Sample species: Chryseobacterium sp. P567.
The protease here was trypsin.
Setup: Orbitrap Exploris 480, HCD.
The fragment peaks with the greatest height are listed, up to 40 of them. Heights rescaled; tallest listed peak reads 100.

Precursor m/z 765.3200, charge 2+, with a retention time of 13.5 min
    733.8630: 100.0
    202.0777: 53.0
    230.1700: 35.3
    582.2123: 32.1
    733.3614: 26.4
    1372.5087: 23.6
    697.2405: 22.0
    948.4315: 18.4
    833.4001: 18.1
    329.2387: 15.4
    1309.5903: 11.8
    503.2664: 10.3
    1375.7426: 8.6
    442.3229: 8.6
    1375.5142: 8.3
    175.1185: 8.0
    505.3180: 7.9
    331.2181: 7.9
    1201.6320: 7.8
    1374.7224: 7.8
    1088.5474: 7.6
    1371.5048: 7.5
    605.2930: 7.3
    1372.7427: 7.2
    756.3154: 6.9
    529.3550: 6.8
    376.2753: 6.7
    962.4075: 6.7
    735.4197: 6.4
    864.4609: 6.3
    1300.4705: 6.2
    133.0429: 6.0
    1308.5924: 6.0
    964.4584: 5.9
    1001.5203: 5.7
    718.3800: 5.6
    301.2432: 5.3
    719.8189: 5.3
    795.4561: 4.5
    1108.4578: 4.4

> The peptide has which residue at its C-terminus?
R, that is, arginine.

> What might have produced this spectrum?
[TMT6plex]-TC[Carbamidomethyl]NLN[Deamidated]DC[Carbamidomethyl]C[Carbamidomethyl]SR (prob. 99%)

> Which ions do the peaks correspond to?
133.0429 -> imm C(cam) | 175.1185 -> y1 | 230.1700 -> whole tag | 331.2181 -> b1 | 582.2123 -> y4 | 605.2930 -> b3 | 697.2405 -> y5 | 718.3800 -> b4 | 756.3154 -> precursor-18^2 | 833.4001 -> b5 | 948.4315 -> b6 | 1108.4578 -> b7

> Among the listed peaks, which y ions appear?
y1, y4 and y5.

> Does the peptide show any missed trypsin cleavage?
No.

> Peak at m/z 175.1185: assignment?
m/z 175.1185, ion y1, the last residue (R), charge 1+.